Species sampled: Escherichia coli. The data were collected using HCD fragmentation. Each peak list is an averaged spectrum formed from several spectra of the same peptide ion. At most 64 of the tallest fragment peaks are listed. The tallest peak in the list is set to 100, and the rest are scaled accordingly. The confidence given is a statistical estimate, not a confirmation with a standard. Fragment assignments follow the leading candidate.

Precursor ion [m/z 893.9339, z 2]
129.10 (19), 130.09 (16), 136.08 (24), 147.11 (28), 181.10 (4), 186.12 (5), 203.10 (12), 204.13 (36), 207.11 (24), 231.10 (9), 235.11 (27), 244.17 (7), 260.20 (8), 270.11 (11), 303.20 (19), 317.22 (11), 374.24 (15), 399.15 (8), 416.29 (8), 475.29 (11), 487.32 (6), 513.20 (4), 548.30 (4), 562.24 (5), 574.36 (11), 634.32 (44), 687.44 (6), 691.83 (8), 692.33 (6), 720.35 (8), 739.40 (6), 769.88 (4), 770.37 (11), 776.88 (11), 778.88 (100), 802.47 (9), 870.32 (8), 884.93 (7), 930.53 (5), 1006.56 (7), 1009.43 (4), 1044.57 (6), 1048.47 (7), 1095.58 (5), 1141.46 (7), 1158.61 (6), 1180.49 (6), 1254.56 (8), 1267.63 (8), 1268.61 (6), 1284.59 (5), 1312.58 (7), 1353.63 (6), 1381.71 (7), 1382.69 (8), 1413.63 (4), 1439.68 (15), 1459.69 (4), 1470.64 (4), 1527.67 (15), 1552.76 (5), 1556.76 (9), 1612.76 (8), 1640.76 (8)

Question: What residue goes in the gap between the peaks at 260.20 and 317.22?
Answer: They sit 57.02 apart, and that matches glycine (G) (residue mass 57.02).

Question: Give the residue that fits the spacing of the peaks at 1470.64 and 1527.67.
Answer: Here the gap is 57.03, a match for glycine (G) with its residue mass of 57.02.

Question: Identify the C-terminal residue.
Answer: Lysine [K].

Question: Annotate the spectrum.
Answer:
  147.11 y1
  260.20 y2
  317.22 y3
  374.24 y4
  475.29 y5
  739.40 y7
  1095.58 y10
  548.30 y10 2+
  1267.63 y12
  634.32 y12 2+
  691.83 y13 2+
  1439.68 y14
  720.35 y14 2+
  1552.76 y15
  776.88 y15 2+
  235.11 b2
  1048.47 b10
  1312.58 b12
  1413.63 b13
  1470.64 b14
  1527.67 b15
  1640.76 b16
  129.10 y1-H2O
  130.09 y1-NH3
  207.11 a2
  1284.59 a12
  1612.76 a16
  884.93 p-H2O 2+
  203.10 int. ET-CO
  231.10 int. ET
  136.08 immonium Y
  692.33 y13 2+ isotope
  1268.61 y12 isotope

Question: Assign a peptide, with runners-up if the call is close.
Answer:
* AYIGN[Deamidated]GDRAETYTGGLK | 99%